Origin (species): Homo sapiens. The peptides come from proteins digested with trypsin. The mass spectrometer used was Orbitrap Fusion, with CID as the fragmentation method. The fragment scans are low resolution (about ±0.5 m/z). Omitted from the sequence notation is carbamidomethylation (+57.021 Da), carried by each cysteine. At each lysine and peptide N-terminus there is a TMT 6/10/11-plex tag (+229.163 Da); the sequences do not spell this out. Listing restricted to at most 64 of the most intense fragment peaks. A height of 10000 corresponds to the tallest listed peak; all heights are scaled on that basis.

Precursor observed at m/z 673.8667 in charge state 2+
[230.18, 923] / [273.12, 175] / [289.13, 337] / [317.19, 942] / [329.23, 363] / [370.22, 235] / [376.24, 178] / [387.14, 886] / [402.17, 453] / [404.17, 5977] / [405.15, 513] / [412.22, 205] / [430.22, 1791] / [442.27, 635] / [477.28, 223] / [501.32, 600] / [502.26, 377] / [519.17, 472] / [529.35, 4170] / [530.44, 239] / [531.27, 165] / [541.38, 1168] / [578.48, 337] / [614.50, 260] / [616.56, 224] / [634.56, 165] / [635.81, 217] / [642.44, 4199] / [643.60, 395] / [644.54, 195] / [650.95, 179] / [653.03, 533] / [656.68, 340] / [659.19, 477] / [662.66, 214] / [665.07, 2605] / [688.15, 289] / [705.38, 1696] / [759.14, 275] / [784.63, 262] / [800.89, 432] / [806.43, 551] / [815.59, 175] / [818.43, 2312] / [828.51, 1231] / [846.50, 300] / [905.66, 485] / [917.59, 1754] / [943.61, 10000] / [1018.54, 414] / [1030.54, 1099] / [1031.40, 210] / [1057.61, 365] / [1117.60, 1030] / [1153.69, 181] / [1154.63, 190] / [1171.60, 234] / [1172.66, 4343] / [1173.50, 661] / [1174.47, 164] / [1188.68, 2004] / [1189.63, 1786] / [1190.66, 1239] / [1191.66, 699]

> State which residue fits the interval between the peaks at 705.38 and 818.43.
A difference of 113.05 is observed; it matches leucine or isoleucine (L/I), residue mass 113.08.

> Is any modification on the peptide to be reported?
No, there is none to report.

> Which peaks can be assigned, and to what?
404.17 [y3], 519.17 [y4], 705.38 [y5], 818.43 [y6], 917.59 [y7], 1030.54 [y8], 317.19 [b1], 430.22 [b2], 529.35 [b3], 642.44 [b4], 828.51 [b5], 943.61 [b6], 1057.61 [b7], 1172.66 [b8], 273.12 [y2-17], 387.14 [y3-17], 412.22 [b2-18], 1154.63 [b8-18], 289.13 [a1], 501.32 [a3], 614.50 [a4], 665.07 [prec-18^2+], 405.15 [y3 iso1], 530.44 [b3 iso1], 643.60 [b4 iso1], 1031.40 [y8 iso1], 1173.50 [b8 iso1]

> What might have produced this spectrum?
#1 SLVIWDNDR - very strong